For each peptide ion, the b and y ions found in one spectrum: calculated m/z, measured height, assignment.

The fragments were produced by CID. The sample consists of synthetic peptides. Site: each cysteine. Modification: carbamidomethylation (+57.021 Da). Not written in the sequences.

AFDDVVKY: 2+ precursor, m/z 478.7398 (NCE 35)
182.081 <46> y1
219.113 <28> b2
310.176 <46> y2
334.140 <11> b3
388.203 <7> b7(2+)
409.245 <26> y3
443.221 <8> y7(2+)
449.167 <10> b4
508.313 <8> y4
548.235 <26> b5
623.340 <15> y5
647.304 <63> b6
738.367 <100> y6
775.398 <54> b7
885.435 <3> y7

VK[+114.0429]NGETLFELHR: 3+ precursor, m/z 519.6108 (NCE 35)
156.593 <1> y2(2+)
175.119 <11> y1
213.135 <4> y3(2+)
228.632 <2> b3(2+)
277.656 <10> y4(2+)
312.178 <20> y2
321.664 <1> b5(2+)
342.214 <9> b2
351.190 <45> y5(2+)
372.188 <9> b6(2+)
407.732 <16> y6(2+)
425.262 <42> y3
428.730 <6> b7(2+)
456.257 <7> b3
458.256 <20> y7(2+)
502.264 <16> b8(2+)
513.278 <13> b4
551.288 <10> y9(2+)
554.305 <67> y4
566.785 <5> b9(2+)
608.309 <46> y10(2+)
623.327 <2> b10(2+)
642.321 <13> b5
691.857 <16> b11(2+)
701.373 <100> y5
729.378 <15> y11(2+)
743.368 <30> b6
814.457 <8> y6
856.452 <26> b7
915.505 <5> y7
1003.521 <2> b8
1132.563 <2> b9
1245.647 <1> b10

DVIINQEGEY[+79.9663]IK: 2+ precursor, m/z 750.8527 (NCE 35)
215.103 <5> b2
260.197 <2> y2
328.187 <32> b3
441.271 <21> b4
473.700 <1> y7(2+)
503.227 <15> y3
530.721 <3> y8(2+)
555.314 <6> b5
587.263 <25> y9(2+)
632.269 <4> y4
643.805 <93> y10(2+)
683.372 <11> b6
689.291 <35> y5
693.339 <7> y11(2+)
812.415 <16> b7
818.333 <12> y6
869.436 <3> b8
946.392 <9> y7
998.479 <8> b9
1060.435 <100> y8
1173.519 <50> y9
1241.509 <8> b10
1286.603 <7> y10
1354.593 <13> b11

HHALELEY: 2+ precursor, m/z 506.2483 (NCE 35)
182.081 <23> y1
230.127 <3> b4(2+)
275.125 <3> b2
294.648 <4> b5(2+)
311.124 <7> y2
346.162 <2> b3
351.190 <17> b6(2+)
415.711 <100> b7(2+)
424.208 <15> y3
437.719 <1> y7(2+)
459.246 <10> b4
553.250 <4> y4
588.289 <20> b5
666.334 <1> y5
701.373 <40> b6
830.416 <74> b7

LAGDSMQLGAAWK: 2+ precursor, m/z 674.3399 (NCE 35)
242.150 <5> b3
333.192 <40> y2
357.177 <19> b4
387.219 <4> y7(2+)
404.229 <51> y3
444.209 <10> b5
475.266 <23> y4
496.255 <6> y9(2+)
532.288 <100> y5
553.769 <3> y10(2+)
575.249 <18> b6
582.279 <34> y11(2+)
617.798 <31> y12(2+)
645.372 <93> y6
703.308 <21> b7
773.430 <58> y7
816.392 <37> b8
873.413 <13> b9
904.471 <40> y8
944.451 <31> b10
991.503 <65> y9
1015.488 <34> b11
1106.530 <15> y10
1163.551 <96> y11
1201.567 <35> b12
1234.589 <7> y12

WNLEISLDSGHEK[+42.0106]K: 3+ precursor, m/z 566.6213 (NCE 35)
301.130 <12> b2
317.218 <6> y2
364.190 <8> y6(2+)
414.214 <5> b3
421.704 <4> y7(2+)
446.261 <1> y3
478.246 <11> y8(2+)
521.762 <38> y9(2+)
543.256 <3> b4
578.304 <43> y10(2+)
640.341 <2> y5
642.825 <30> y11(2+)
656.340 <1> b5
691.323 <3> b12(2+)
699.367 <100> y12(2+)
727.373 <3> y6
743.372 <9> b6
756.389 <18> y13(2+)
776.376 <3> b13(2+)
842.400 <2> y7
955.484 <1> y8

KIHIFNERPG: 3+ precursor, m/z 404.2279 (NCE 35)
121.597 <1> b2(2+)
173.092 <6> y2
242.186 <1> b2
246.668 <3> b4(2+)
286.643 <4> y5(2+)
320.202 <29> b5(2+)
329.193 <13> y3
360.177 <26> y6(2+)
377.224 <5> b6(2+)
379.245 <23> b3
416.719 <15> y7(2+)
441.745 <4> b7(2+)
458.236 <31> y4
485.249 <9> y8(2+)
492.329 <17> b4
519.796 <2> b8(2+)
541.791 <17> y9(2+)
572.279 <100> y5
639.398 <2> b5
719.347 <20> y6
832.431 <3> y7